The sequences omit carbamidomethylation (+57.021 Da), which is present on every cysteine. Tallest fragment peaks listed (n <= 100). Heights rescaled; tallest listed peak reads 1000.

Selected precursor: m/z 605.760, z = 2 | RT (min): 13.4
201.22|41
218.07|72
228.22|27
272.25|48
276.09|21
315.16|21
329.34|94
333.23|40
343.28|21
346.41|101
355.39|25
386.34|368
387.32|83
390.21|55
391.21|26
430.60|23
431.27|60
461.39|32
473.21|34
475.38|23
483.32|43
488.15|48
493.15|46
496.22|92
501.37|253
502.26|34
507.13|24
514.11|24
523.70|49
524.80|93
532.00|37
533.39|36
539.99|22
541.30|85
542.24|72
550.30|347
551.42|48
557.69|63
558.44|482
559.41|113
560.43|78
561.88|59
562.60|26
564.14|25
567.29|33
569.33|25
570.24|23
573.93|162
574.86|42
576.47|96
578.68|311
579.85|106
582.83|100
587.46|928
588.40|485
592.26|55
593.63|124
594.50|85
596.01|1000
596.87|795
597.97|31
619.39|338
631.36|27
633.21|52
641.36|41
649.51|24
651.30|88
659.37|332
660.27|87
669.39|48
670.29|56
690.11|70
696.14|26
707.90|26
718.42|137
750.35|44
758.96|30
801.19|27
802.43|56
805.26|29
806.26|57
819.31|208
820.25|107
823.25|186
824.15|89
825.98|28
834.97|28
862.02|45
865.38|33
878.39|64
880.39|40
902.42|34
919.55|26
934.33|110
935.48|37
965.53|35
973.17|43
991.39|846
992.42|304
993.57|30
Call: SGTSCVGTDGNR [0.99]
PTMs: only the fixed ones
Bond coverage: 6 of 11
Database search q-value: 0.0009
Observed mass: 1209.505 Da
What each peak is: {"y3": 346.41, "y4": 461.39, "y6": 619.39, "y7": 718.42, "y8": 878.39, "y9": 965.53, "b4": 333.23, "b5": 493.15, "b6": 592.26, "b8": 750.35, "b9": 865.38, "y2-NH3": 272.25, "y3-NH3": 329.34, "b3-H2O": 228.22, "b4-H2O": 315.16, "b7-H2O": 631.36}

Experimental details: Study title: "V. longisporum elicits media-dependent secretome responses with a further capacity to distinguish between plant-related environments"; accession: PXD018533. Taxonomy: Verticillium longisporum. Recorded for this sample: strain: Vl43; material: culture supernatant (exoproteome); medium: simulated xylem medium; time: 4 days in test medium after 4 days pre-culture. Digest: trypsin. Peptides were fragmented with CID and the spectra were recorded on LTQ Orbitrap Velos. Fragments were measured at unit resolution, so match them within 0.5 m/z.